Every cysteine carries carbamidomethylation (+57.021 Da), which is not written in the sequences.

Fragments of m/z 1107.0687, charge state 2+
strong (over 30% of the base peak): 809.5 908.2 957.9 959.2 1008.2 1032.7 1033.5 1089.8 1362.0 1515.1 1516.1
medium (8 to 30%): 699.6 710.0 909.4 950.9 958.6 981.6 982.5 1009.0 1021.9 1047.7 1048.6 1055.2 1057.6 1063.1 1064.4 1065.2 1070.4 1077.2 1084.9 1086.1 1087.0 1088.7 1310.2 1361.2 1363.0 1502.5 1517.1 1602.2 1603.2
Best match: AGGAVQQSPPGEEVAAQAASLFK
Conf.: about even
Not ruled out: ATNHFHSLIGQGRGAASAVYR [less likely]
More than one peptide fits the precursor and some of the fragments.
Measured neutral mass: 2212.123 Da
Peak assignments (top candidate): 699.6 (b8), 950.9 (b11), 1515.1 (y15), 1516.1 (y15 M+1), 1602.2 (y16), 1603.2 (y16 M+1)

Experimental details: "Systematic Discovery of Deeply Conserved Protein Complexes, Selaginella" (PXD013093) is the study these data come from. Organism: Selaginella moellendorffii. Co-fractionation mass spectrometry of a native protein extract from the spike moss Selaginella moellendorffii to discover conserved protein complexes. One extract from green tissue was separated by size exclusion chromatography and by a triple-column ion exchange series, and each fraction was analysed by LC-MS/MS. Sample conditions: run type: fraction series; material: green tissue; extract: native protein extract, size exclusion chromatography; fraction: SEC fraction 30. Enzyme: trypsin. Tandem mass spectra were obtained on Orbitrap Fusion Lumos. Fragment masses are of low resolution, good to about 0.5 m/z.